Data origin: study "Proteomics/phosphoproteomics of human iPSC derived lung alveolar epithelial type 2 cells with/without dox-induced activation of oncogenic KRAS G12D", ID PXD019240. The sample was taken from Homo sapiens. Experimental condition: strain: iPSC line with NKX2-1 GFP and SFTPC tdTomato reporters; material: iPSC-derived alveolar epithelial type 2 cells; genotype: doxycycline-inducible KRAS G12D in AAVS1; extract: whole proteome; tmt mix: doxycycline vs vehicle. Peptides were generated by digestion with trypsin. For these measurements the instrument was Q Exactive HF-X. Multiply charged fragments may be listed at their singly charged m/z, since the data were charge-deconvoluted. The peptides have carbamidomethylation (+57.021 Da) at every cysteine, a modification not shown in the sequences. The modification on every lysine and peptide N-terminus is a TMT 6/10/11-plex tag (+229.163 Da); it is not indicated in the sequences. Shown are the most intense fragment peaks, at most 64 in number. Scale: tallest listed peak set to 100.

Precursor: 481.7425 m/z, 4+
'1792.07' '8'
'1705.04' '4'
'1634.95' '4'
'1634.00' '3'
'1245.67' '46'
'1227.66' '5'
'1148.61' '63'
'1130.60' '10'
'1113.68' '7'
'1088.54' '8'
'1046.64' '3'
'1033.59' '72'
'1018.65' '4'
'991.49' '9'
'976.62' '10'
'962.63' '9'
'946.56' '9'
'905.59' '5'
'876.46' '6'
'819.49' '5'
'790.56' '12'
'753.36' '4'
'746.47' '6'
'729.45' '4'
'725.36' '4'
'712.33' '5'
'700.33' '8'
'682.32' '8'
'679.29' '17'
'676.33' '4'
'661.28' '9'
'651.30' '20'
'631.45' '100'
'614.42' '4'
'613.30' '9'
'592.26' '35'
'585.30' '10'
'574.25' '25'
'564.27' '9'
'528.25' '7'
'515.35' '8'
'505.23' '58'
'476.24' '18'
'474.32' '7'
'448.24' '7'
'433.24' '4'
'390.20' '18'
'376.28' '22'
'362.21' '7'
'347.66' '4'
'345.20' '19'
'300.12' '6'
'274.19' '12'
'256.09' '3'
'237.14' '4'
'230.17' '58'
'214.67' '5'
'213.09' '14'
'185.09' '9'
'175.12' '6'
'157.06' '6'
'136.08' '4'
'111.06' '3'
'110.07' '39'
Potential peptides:
- CDSSPDSAEDVRK - 0.99
Matched intensity: 70% | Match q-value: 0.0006 | Observed mass: 1922.941 Da
Peak identities: y1 +K = 376.28, y3 +VR = 631.45, y4 +D = 746.47, y6 +AE = 946.56, y7 +S = 1033.59, y7+++ = 345.20, y8 +D = 1148.61, y9 +P = 1245.67, b1 +C = 390.20, b2 +D = 505.23, b3 +S = 592.26, b4 +S = 679.29, y2-NH3 = 515.35, y3-NH3 = 614.42, y4-NH3 = 729.45, y8-H2O = 1130.60, y9-H2O = 1227.66, b3-H2O = 574.25, b4-H2O = 661.28, a1 = 362.21, a3 = 564.27, a4 = 651.30, internal SP = 185.09, internal PD = 213.09, internal SPD = 300.12, tag ion = 230.17